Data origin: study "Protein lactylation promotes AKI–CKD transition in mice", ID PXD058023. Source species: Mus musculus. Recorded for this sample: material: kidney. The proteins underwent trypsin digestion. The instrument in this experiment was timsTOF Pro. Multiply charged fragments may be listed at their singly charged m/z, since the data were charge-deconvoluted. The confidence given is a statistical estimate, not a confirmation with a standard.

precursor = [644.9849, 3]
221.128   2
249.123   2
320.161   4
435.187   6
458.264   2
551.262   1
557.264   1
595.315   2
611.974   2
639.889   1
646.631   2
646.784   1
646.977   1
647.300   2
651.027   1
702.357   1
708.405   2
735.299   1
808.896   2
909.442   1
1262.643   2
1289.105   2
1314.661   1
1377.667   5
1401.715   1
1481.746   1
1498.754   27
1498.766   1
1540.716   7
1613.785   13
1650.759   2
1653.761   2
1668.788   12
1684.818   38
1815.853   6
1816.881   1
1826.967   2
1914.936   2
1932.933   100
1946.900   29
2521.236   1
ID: TFADPSDYNK[+86.0368]IHPVDK - 0.90
Formula: C87H129N21O29; Precursor error: +3.3 ppm; Bond coverage: 8 of 15; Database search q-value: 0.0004; Taxon: Mus musculus; Observed mass: 1931.933 Da; Specificity: one end was not made by the enzyme
Ion assignments: {"a2": 221.128, "b2": 249.123, "b3": 320.161, "b4": 435.187, "y4": 458.264, "y5": 595.315, "y6": 708.405, "y10": 1314.661, "y11": 1401.715, "y12-NH3": 1481.746, "y12": 1498.754, "y13": 1613.785, "y14": 1684.818, "parent": 1932.933}